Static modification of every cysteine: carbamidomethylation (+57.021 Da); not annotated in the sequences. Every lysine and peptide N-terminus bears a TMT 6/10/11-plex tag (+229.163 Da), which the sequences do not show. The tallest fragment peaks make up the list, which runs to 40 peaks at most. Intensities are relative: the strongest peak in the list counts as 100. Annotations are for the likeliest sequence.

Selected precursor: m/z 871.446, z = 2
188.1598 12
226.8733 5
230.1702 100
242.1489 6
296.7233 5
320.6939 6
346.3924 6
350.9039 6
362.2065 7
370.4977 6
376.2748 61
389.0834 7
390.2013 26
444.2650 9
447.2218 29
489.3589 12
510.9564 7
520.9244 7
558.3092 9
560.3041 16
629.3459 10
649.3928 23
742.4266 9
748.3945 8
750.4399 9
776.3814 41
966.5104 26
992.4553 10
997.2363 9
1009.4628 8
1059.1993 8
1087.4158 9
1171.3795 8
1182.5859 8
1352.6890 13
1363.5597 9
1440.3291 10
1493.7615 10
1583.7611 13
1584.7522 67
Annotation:
230.17,tag ion
376.27,y1
776.38,b5
447.22,b2
966.51,y6
390.20,b1
649.39,y3
560.30,b3
1352.69,y10
489.36,y2
992.46,b7
750.44,y4
1182.59,y8
362.21,a1
Candidates:
* CGLTDSETCLK [99%]
Molecular formula: C66[13C]8H126N16[15N]2O25S2 | Matched intensity: 59% | Cleavages seen: 8 of 10 | Species: Homo sapiens | Residues the ladder does not order: T4-D5, S6-E7

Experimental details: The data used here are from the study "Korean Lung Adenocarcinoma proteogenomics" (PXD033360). The sample under study is from Homo sapiens. Conditions of this sample: material: lung tissue; clinical group: never-smoker lung adenocarcinoma without EGFR or ALK alteration; extract: tryptic peptides, high-pH reversed-phase fraction, global proteome; fraction: 11. Cleaved with trypsin. For these measurements the instrument was Q Exactive and fragmentation was done by HCD.